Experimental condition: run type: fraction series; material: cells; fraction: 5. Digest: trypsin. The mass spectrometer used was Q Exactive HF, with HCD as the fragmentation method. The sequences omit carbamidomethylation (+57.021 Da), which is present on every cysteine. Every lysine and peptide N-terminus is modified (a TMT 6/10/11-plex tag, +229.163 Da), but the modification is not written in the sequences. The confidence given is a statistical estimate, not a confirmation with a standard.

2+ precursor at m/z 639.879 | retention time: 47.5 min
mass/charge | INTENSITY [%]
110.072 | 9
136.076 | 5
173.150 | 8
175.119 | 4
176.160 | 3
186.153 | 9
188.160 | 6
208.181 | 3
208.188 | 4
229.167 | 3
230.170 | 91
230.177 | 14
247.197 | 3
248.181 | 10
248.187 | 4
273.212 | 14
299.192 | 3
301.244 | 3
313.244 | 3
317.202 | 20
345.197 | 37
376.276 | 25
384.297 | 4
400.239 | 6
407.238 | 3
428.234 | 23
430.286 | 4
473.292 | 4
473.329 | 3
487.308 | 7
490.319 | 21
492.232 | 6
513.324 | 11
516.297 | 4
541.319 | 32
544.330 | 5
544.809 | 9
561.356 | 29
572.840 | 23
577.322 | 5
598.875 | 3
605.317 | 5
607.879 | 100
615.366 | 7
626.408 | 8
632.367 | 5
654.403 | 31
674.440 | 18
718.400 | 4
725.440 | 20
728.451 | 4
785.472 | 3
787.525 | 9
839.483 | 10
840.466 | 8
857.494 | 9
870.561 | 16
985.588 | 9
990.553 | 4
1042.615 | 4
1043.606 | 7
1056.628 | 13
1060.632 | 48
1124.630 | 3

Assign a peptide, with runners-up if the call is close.
DM(+15.99)LLANK
Match confidence: very high, 99%

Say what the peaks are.
230.170	cleaved tag
317.202	a1+
345.197	b1+
376.276	y1+
428.234	b2-CH4SO+
473.292	y2-NH3+
490.319	y2+
492.232	b2+
541.319	b3-CH4SO+
544.330	y3-NH3+
561.356	y3+
577.322	a3+
605.317	b3+
607.879	precursor-CH4SO++
654.403	b4-CH4SO+
674.440	y4+
718.400	b4+
725.440	b5-CH4SO+
787.525	y5+
839.483	b6-CH4SO+
870.561	y6-CH4SO+

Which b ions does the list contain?
b1, b2, b3 and b4.

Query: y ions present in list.
y1, y2, y3, y4 and y5.

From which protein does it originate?
Putative ribosomal protein uL10-like (RPLP0P6, Q8NHW5), residues 100 to 106 (other genes whose proteins hold it: 1).

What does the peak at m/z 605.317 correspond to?
The ion b3+ gives the peak at m/z 605.317; it corresponds to the first 3 residues (DML), charge 1+.